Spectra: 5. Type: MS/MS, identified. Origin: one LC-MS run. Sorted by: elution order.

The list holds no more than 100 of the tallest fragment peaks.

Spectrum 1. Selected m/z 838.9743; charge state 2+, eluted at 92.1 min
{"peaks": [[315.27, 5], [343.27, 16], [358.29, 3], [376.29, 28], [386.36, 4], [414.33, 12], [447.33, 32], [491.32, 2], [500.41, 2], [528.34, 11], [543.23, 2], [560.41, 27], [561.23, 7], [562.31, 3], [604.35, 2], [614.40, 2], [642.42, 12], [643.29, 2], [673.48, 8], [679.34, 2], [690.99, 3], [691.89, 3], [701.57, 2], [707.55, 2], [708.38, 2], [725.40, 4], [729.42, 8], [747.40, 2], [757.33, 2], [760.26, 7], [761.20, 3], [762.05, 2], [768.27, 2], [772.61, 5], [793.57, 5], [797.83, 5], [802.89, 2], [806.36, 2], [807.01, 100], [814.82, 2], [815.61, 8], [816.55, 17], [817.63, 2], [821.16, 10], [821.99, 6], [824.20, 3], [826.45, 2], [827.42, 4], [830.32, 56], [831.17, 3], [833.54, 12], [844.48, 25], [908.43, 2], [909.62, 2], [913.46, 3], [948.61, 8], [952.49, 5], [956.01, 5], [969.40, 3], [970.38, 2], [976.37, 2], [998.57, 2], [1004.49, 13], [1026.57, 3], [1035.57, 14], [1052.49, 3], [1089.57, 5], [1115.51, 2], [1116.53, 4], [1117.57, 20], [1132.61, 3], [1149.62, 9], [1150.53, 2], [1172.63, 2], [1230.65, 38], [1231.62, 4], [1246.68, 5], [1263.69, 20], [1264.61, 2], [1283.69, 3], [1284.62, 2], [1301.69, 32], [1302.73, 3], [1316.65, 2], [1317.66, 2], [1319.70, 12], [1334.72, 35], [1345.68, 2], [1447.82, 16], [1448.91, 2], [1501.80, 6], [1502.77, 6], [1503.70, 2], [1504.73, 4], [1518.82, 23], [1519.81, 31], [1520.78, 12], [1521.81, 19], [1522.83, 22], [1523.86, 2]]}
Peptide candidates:
- [TMT6plex]-LANNSDC[Carbamidomethyl]ILAK[TMT6plex], very strong, 99%
Monoisotopic mass: 1675.9333 Da | Bonds covered: 10 of 10 | Protein: Fanconi anemia group J protein (BRIP1, Q9BX63) | Protein's organism: Homo sapiens
What each peak is: 376.29 is y1, 447.33 is y2, 560.41 is y3, 673.48 is y4, 833.54 is y5, 948.61 is y6, 1035.57 is y7, 1149.62 is y8, 1263.69 is y9, 1334.72 is y10, 343.27 is b1, 414.33 is b2, 528.34 is b3, 642.42 is b4, 729.42 is b5, 844.48 is b6, 1004.49 is b7, 1117.57 is b8, 1230.65 is b9, 1301.69 is b10, 358.29 is y1-H2O, 816.55 is y5-NH3, 1132.61 is y8-NH3, 1246.68 is y9-NH3, 826.45 is b6-H2O, 827.42 is b6-NH3, 1283.69 is b10-H2O, 315.27 is a1, 386.36 is a2, 614.40 is a4, 1089.57 is a8, 830.32 is parent-H2O++, 561.23 is y3 isotope, 643.29 is b4 isotope, 817.63 is y5-NH3 isotope, 1150.53 is y8 isotope, 1231.62 is b9 isotope, 1264.61 is y9 isotope, 1302.73 is b10 isotope

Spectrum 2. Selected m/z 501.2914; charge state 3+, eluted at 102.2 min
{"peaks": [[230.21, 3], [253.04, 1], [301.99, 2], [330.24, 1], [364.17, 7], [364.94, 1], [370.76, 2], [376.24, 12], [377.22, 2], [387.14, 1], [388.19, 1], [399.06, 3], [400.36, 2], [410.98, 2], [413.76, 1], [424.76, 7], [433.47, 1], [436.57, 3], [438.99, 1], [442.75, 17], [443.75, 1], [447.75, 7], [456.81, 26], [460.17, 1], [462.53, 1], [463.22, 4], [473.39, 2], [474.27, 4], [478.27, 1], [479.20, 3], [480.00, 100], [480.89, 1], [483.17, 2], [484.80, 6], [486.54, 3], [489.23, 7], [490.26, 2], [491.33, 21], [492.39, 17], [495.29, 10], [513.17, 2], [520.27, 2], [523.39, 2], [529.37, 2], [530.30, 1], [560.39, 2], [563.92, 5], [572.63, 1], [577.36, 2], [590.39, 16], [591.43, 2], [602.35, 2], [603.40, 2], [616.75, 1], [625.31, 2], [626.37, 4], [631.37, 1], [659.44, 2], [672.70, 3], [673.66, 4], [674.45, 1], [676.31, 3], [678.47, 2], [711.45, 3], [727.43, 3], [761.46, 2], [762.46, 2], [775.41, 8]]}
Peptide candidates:
- [TMT6plex]-WLM[Oxidation]VHVDK[TMT6plex], very strong, 99%
Monoisotopic mass: 1500.8529 Da | Bonds covered: 6 of 7 | Protein: Ubiquitin carboxyl-terminal hydrolase 47 (USP47, Q96K76) | Protein's organism: Homo sapiens
What each peak is: 376.24 is y1, 491.33 is y2, 590.39 is y3, 727.43 is y4, 364.17 is y4++, 529.37 is b2, 676.31 is b3, 775.41 is b4, 456.81 is b5++, 563.92 is b7++, 474.27 is y2-NH3, 495.29 is parent-H2O+++, 377.22 is y1 isotope, 591.43 is y3 isotope

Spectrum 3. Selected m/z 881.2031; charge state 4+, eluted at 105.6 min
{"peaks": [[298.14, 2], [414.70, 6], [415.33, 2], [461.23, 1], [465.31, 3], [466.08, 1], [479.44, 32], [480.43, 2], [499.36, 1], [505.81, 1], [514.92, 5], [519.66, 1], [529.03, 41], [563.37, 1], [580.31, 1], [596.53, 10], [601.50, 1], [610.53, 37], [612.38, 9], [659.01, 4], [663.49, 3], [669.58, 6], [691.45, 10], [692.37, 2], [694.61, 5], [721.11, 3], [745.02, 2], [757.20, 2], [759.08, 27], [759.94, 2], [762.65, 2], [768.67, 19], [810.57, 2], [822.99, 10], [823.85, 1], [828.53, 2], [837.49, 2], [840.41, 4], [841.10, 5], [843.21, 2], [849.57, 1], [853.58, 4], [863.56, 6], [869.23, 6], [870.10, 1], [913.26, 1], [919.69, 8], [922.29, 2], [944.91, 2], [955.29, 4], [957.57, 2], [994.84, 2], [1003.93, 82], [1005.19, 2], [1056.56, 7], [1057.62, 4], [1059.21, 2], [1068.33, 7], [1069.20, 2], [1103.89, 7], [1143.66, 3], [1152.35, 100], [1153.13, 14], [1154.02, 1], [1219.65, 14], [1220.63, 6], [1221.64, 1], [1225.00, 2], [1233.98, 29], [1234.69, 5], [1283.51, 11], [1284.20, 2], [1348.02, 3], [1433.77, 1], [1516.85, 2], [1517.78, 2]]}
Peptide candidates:
- [TMT6plex]-VSFQHEVYPAEPATGPAAPSQELEERPLSR, very strong, 99%
Monoisotopic mass: 3520.7790 Da | Bonds covered: 13 of 29 | Protein: Autophagy-related protein 2 homolog A (ATG2A, Q2TAZ0) | Protein's organism: Homo sapiens
What each peak is: 721.11 is y12++, 840.41 is y15++, 869.23 is y16++, 919.69 is y17++, 955.29 is y18++, 1003.93 is y19++, 669.58 is y19+++, 1068.33 is y20++, 1103.89 is y21++, 1152.35 is y22++, 768.67 is y22+++, 1233.98 is y23++, 822.99 is y23+++, 1283.51 is y24++, 1348.02 is y25++, 691.45 is b4, 414.70 is b5++, 479.44 is b6++, 1056.56 is b7, 529.03 is b7++, 1219.65 is b8, 610.53 is b8++, 659.01 is b9++, 694.61 is b10++, 1516.85 is b11, 759.08 is b11++, 843.21 is b13++, 922.29 is b15++, 810.57 is b5-H2O, 692.37 is b4 isotope, 1057.62 is b7 isotope, 1220.63 is b8 isotope, 1517.78 is b11 isotope

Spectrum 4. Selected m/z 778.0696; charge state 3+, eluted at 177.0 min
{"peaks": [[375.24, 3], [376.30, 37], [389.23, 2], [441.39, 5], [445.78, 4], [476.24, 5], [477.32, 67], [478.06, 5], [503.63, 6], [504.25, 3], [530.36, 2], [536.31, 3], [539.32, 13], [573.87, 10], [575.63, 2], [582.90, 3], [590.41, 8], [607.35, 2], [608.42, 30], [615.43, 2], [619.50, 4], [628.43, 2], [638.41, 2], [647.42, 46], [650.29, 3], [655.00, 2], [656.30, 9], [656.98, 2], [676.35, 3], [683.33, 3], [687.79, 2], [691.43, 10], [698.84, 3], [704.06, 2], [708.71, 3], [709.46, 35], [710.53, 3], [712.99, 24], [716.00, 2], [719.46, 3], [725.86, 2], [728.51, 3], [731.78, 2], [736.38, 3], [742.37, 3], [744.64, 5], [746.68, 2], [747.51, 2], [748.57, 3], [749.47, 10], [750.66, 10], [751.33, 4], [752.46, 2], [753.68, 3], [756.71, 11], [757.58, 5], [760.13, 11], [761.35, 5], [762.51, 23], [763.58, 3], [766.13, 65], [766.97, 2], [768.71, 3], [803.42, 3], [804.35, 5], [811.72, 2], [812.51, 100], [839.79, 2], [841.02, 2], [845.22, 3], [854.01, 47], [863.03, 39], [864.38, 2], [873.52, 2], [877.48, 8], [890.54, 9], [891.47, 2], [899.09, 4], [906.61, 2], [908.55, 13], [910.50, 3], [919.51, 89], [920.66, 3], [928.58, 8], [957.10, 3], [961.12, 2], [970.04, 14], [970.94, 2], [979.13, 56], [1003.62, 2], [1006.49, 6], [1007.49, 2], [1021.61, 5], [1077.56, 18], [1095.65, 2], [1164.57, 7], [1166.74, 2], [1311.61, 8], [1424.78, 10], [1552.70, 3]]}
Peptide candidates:
- [TMT6plex]-ASDFVQEASM[Oxidation]LQATMTK[TMT6plex], very strong, 99%
Monoisotopic mass: 2331.1856 Da | Bonds covered: 13 of 16 | Protein: Nucleolar pre-ribosomal-associated protein 1 (URB1, O60287) | Protein's organism: Homo sapiens
What each peak is: 376.30 is y1, 477.32 is y2, 608.42 is y3, 709.46 is y4, 908.55 is y6, 1021.61 is y7, 628.43 is y9++, 728.51 is y11++, 650.29 is b4, 749.47 is b5, 877.48 is b6, 1006.49 is b7, 1077.56 is b8, 539.32 is b8++, 1164.57 is b9, 582.90 is b9++, 1311.61 is b10, 656.30 is b10++, 1424.78 is b11, 712.99 is b11++, 1552.70 is b12, 812.51 is b13++, 863.03 is b14++, 928.58 is b15++, 979.13 is b16++, 590.41 is y3-H2O, 691.43 is y4-H2O, 762.51 is y5-H2O, 890.54 is y6-H2O, 1003.62 is y7-H2O, 573.87 is b9-H2O++, 647.42 is b10-H2O++, 854.01 is b14-H2O++, 919.51 is b15-H2O++, 970.04 is b16-H2O++, 710.53 is y4 isotope, 763.58 is y5-H2O isotope, 891.47 is y6-H2O isotope, 1007.49 is b7 isotope

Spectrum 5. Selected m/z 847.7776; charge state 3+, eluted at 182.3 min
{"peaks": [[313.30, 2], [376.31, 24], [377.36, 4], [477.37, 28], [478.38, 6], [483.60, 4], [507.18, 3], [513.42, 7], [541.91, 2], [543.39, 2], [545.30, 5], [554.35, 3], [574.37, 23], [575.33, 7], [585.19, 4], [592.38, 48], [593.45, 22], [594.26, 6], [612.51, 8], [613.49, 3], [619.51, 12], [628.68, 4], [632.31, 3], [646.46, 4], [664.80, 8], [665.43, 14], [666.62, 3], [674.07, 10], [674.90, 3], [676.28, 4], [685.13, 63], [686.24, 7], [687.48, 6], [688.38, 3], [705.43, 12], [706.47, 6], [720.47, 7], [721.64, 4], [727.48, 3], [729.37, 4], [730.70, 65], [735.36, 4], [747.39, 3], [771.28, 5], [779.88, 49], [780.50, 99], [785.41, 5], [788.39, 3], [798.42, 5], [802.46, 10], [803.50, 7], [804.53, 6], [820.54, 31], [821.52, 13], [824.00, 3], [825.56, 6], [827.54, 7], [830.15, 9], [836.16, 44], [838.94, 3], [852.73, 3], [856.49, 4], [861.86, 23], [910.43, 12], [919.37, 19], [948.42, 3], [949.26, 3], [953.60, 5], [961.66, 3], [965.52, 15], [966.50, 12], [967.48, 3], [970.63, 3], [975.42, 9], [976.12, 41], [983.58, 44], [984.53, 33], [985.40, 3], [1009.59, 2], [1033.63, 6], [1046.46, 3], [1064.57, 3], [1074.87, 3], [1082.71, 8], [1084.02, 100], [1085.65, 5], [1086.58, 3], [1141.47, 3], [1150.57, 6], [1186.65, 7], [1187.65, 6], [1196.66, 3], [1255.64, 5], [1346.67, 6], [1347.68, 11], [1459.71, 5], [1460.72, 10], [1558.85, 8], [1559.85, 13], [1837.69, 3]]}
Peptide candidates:
- [TMT6plex]-LAVVDENDTC[Carbamidomethyl]LVYDIDTK[TMT6plex], very strong, 99%
Monoisotopic mass: 2540.3086 Da | Bonds covered: 15 of 17 | Protein: Intraflagellar transport protein 122 homolog (IFT122, Q9HBG6) | Protein's organism: Homo sapiens
What each peak is: 376.31 is y1, 477.37 is y2, 592.38 is y3, 705.43 is y4, 820.54 is y5, 983.58 is y6, 1082.71 is y7, 541.91 is y7++, 513.42 is b3, 612.51 is b4, 727.48 is b5, 856.49 is b6, 970.63 is b7, 1085.65 is b8, 1186.65 is b9, 1346.67 is b10, 674.07 is b10++, 1459.71 is b11, 730.70 is b11++, 1558.85 is b12, 779.88 is b12++, 861.86 is b13++, 919.37 is b14++, 975.42 is b15++, 1084.02 is b17++, 574.37 is y3-H2O, 802.46 is y5-H2O, 953.60 is b7-NH3, 664.80 is b10-H2O++, 910.43 is b14-H2O++ or b14-NH3++, 965.52 is y14++ or y6-H2O, 377.36 is y1 isotope, 478.38 is y2 isotope, 593.45 is y3 isotope, 613.49 is b4 isotope, 706.47 is y4 isotope, 821.52 is y5 isotope, 984.53 is y6 isotope, 1086.58 is b8 isotope, 1187.65 is b9 isotope

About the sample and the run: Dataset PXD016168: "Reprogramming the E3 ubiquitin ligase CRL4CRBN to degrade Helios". The sample was sourced from Homo sapiens. Sample conditions: run type: fraction series; strain: Jurkat; material: cells; health: T-cell acute lymphoblastic leukemia cell line; time: 4 hours; tmt channels: vehicle (DMSO) x3, ALV1 1 µM, ALV2 1 µM; fraction: 7. The protease here was trypsin. Fragment spectra were generated by CID and measured on Orbitrap Fusion Lumos. Low-resolution MS/MS; allow 0.5 m/z on fragment masses.